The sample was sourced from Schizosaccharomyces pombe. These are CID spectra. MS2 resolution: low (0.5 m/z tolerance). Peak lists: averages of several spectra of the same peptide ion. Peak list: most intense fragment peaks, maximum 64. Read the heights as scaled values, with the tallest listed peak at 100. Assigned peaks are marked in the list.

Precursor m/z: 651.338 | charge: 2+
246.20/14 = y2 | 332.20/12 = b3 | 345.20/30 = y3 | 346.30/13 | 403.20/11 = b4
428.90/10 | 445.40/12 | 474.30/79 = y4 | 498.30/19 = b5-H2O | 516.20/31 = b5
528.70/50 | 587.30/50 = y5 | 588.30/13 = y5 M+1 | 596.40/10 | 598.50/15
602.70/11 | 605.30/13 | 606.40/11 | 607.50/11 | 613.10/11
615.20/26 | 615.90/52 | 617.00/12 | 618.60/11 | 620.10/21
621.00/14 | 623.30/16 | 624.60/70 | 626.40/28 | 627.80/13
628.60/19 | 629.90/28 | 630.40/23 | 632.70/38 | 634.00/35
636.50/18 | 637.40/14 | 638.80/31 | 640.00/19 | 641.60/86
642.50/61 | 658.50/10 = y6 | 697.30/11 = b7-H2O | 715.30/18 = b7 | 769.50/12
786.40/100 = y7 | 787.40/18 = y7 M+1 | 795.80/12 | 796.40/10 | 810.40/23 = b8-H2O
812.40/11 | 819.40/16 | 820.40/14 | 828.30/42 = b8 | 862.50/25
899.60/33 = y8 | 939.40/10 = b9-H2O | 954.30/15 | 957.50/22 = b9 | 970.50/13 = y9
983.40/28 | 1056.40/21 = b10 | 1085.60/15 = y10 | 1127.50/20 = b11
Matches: {"TDDALQALEVAR": 0.99}
Monoisotopic mass: 1300.6623 Da
Explained intensity: 39%
Cleavages seen: 10 of 11
Source protein: Vacuolar protein sorting-associated protein 17 (vps17, Q9URW7)
Order taken from the database: T1-D2